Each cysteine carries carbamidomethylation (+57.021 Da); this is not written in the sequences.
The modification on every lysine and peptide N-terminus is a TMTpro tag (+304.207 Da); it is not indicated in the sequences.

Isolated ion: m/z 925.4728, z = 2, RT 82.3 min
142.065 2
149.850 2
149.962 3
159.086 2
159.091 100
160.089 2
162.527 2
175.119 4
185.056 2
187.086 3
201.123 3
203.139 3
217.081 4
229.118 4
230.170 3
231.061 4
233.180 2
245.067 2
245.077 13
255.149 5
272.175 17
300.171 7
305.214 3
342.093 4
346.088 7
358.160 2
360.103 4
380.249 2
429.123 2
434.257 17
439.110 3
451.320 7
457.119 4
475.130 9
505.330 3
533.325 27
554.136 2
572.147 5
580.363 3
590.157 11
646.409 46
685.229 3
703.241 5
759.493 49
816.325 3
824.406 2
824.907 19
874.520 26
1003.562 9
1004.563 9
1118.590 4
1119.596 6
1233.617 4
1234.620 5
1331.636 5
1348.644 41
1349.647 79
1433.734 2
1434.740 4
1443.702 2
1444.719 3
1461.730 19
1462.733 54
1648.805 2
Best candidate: EVLLDEDDDLWIA
Estimated probability: 0.99
PTMs: only the fixed ones
Molecular formula: C77[13C]7H129N15[15N]2O29
Monoisotopic mass: 1848.9318 Da
Error: -0.4 ppm
Matched intensity: 63%
Backbone bonds with an ion: 11 of 12
Taxon: Mus musculus
Termini: one end was not made by the enzyme
Residues whose order the peaks leave open: I12-A13
Identified fragments:
y2 203.139
b1 434.257
b2 533.325
b3 646.409
b4 759.493
b5 874.520
b6 1003.562
b7 1118.590
b8 1233.617
b9 1348.644
b10 1461.730
a2 505.330
a10 1433.734
internal LD-CO 201.123
internal DE-CO 217.081
internal LD 229.118
internal DD 231.061
internal DE 245.077
internal LW-CO 272.175
internal LW 300.171
internal DED-H2O 342.093
internal DDD 346.088
internal LDE 358.160
internal DED 360.103
internal DEDD 475.130
imm(W) 159.091
cleaved tag 305.214
b6 isotope 1004.563
b8 isotope 1234.620

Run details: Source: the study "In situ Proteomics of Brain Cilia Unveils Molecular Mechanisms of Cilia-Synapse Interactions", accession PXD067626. Sample from Mus musculus. Sample details: extract: streptavidin-enriched biotinylated proteins; fraction: fraction 1. Protein cleavage by trypsin. Fragmentation mode: HCD.